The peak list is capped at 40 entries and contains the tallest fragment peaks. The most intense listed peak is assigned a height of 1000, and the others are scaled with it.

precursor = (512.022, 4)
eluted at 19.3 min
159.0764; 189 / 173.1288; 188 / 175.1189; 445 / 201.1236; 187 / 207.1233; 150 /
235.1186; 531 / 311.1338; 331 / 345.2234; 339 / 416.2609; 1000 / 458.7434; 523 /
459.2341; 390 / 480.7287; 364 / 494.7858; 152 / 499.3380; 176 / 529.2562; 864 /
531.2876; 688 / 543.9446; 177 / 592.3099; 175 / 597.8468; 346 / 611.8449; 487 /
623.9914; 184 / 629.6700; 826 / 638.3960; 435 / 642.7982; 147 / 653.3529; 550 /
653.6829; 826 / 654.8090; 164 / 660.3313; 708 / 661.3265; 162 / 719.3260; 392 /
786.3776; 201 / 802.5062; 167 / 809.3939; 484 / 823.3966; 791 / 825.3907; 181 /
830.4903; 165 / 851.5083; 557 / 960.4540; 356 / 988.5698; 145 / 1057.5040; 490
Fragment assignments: 159.08 -> b2 | 175.12 -> y1 | 207.12 -> int. HP-CO | 235.12 -> int. HP | 345.22 -> y3 | 416.26 -> y4 | 480.73 -> y8 2+ | 494.79 -> b9 2+ | 529.26 -> y9 2+ | 531.29 -> y5 | 543.94 -> b14 3+ | 611.84 -> b11 2+ | 629.67 -> y16 3+ | 638.40 -> b6 | 653.35 -> y17 3+ | 653.68 -> y17 3+ iso1 | 654.81 -> y11 2+ | 660.33 -> y6 | 823.40 -> y7 | 851.51 -> b8 | 960.45 -> y8 | 988.57 -> b9 | 1057.50 -> y9
Assignment: SALRPIVNHPHYEDAGLR
Match confidence: 99%
Alternative assignments: none in contention
Theoretical neutral mass: 2044.0603 Da | Explained intensity: 72% | Taxon: Homo sapiens | Neutral mass: 2044.059 Da

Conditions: The sample derives from Homo sapiens. Sample conditions: run type: fraction series; strain: Hep3B; material: cells; health: hepatocellular carcinoma; method: Q Exactive, data-dependent LC-MS/MS; fraction: fraction 6. Fragmentation was carried out by HCD.